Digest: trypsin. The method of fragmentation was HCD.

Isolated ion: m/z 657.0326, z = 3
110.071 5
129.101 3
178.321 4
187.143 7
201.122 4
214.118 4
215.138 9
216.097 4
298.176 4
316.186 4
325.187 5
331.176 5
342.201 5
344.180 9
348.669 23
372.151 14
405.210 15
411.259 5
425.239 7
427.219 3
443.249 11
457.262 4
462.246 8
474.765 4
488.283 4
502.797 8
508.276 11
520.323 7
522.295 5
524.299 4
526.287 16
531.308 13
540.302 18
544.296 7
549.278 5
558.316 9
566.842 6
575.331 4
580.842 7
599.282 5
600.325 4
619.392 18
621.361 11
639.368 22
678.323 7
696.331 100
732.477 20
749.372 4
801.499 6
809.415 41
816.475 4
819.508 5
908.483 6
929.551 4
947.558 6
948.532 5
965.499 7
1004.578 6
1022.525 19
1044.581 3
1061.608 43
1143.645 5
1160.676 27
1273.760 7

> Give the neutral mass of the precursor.
The calculation (m/z − 1.00728) × 3 returns 1968.076 Da.

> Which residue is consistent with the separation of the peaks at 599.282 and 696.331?
Subtraction gives 97.049, which matches the residue mass of proline (P) (97.053).

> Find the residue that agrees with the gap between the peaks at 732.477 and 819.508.
Gap 87.031: serine (S), residue mass 87.032.

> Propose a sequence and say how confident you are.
{"LLGHVVISQGGVLPNIHSE": 0.99}

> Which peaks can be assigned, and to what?
y3 at 372.15 | y5 at 599.28 | y6 at 696.33 | y6++ at 348.67 | y7 at 809.42 | y7++ at 405.21 | y8 at 908.48 | y9 at 965.50 | y10 at 1022.53 | b5 at 520.32 | b6 at 619.39 | b7 at 732.48 | b8 at 819.51 | b9 at 947.56 | b10 at 1004.58 | b10++ at 502.80 | b11 at 1061.61 | b11++ at 531.31 | b12 at 1160.68 | b12++ at 580.84 | b13 at 1273.76 | y6-H2O at 678.32 | b8-H2O at 801.50 | b9-H2O at 929.55 | b11-NH3 at 1044.58 | b12-NH3 at 1143.65 | int. IS at 201.12 | int. GGV at 214.12 | int. SQ at 216.10 | int. LPN at 325.19 | int. PNIH at 462.25 | int. PNIHS at 549.28 | immonium H at 110.07